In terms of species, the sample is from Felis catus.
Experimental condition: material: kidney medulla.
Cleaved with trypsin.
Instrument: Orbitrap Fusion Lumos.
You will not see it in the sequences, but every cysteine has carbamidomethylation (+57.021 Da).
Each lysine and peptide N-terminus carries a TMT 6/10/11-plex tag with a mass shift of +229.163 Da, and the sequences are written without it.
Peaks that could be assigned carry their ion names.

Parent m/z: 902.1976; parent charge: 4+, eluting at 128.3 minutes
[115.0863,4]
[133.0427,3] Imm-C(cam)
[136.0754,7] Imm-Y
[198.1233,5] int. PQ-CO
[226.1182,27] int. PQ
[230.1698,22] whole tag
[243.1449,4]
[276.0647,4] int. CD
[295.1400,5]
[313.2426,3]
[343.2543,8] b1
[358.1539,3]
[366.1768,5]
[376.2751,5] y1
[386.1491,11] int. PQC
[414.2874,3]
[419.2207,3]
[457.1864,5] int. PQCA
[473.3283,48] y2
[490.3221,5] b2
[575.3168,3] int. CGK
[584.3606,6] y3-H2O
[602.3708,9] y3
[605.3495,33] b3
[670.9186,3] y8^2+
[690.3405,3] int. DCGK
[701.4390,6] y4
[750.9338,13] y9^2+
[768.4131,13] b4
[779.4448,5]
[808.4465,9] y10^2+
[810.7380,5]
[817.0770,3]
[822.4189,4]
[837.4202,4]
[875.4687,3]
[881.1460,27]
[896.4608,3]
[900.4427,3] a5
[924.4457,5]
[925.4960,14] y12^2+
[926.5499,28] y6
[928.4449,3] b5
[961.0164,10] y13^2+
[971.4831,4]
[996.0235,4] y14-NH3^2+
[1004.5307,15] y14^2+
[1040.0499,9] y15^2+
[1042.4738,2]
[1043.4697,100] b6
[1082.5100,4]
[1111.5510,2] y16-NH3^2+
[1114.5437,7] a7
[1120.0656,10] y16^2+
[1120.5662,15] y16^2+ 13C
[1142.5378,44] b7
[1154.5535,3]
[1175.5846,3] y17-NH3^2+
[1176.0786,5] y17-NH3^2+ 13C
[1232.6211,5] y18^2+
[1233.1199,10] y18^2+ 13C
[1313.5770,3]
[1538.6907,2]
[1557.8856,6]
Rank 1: LFDYCDVPQCASASFDCGKPQVEPK [near certain]
Molecular formula: C150[13C]12H248N35[15N]3O48S3
Theoretical neutral mass: 3604.7609 Da
Precursor error: +0.1 ppm
Intensity explained: 82%
From protein: Plasminogen (PLG, A0ABI7ZLQ3)
Protein positions: 553-577
Residues whose order the peaks leave open: P8-Q9, S14-F15, G18-K19, P20-Q21